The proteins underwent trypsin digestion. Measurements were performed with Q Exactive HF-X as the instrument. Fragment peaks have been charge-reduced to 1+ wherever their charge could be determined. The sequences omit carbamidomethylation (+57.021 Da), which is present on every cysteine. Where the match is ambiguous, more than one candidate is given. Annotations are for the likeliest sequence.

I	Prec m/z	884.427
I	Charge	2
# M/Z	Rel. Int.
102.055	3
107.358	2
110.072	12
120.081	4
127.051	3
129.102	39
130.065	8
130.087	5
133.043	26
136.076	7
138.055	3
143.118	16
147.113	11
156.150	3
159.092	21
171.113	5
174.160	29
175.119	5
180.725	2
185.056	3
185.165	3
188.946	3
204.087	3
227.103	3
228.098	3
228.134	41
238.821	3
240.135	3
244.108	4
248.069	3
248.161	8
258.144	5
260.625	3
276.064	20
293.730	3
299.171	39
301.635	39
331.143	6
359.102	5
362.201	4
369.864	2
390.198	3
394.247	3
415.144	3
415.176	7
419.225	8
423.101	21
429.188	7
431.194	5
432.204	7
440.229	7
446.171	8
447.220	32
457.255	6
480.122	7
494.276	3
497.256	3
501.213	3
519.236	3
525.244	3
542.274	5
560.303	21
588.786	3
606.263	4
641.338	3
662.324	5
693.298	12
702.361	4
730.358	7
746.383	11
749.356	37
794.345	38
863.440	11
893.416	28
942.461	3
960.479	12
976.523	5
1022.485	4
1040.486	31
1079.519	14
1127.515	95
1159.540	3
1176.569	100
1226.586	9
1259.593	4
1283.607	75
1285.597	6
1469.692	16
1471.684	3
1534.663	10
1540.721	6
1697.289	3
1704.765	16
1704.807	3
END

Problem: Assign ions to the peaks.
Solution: 175.119 is y(1) +R, 432.204 is y(3) +PC, 519.236 is y(4) +S, 606.263 is y(5) +S, 693.298 is y(6) +S, 794.345 is y(7) +T, 893.416 is y(8) +V, 1040.486 is y(9) +F, 1127.515 is y(10) +S, 1226.586 is y(11) +V, 1283.607 is y(12) +G, 1469.692 is y(13) +W, 1540.721 is y(14) +A, 228.134 is b(2) +LN, 299.171 is b(3) +A, 542.274 is b(5) +WG, 641.338 is b(6) +V, 415.176 is y(3)-NH3, 1022.485 is y(9)-H2O, 525.244 is b(5)-NH3, 429.188 is NAWG internal, 120.081 is F immonium, 133.043 is C(cam) immonium, 159.092 is W immonium

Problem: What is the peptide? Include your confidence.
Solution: LNAWGVSFVTSSSPCR - 0.99

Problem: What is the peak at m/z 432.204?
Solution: The ion observed at m/z 432.204 is y(3). It represents the last 3 residues (PCR), charge 1+.